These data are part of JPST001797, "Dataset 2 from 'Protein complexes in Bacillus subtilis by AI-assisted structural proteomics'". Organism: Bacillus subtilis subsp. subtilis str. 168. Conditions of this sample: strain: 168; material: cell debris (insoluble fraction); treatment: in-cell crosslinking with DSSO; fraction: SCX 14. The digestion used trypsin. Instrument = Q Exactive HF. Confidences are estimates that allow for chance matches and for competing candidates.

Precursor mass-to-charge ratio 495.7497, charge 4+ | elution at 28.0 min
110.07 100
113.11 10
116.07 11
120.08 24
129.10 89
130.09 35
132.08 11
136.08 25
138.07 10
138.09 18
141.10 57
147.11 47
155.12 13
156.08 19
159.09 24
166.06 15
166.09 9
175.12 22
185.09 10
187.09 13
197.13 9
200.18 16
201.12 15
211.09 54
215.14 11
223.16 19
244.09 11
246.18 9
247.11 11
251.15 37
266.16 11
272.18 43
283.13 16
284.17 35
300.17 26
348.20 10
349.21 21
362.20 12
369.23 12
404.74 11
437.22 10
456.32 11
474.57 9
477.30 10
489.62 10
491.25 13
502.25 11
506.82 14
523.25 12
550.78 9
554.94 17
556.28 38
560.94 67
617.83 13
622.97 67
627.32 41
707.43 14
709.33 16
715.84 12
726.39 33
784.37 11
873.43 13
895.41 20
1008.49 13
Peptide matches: {"IWLHSQDGAVM[Oxidation]VAGHTNK": "99%"}
Modifications: oxidation on M11
Theoretical neutral mass: 1978.9683 Da
Bond coverage: 12 of 17
Organism: Bacillus subtilis
Precursor neutral mass: 1978.970 Da
Annotated peaks:
- y1, 147.11
- y3, 362.20
- y5, 556.28
- y6, 627.32
- y7, 726.39
- y8, 873.43
- y8++, 437.22
- y11++, 550.78
- y14++, 715.84
- y15++, 784.37
- y15+++, 523.25
- y16+++, 560.94
- y17+++, 622.97
- b2, 300.17
- b9, 1008.49
- y1-H2O, 129.10
- y1-NH3, 130.09
- a2, 272.18
- parent-H2O++++, 491.25
- int LH-CO, 223.16
- int QD, 244.09
- int VM[Oxidation], 247.11
- int LH, 251.15
- imm H, 110.07
- imm W, 159.09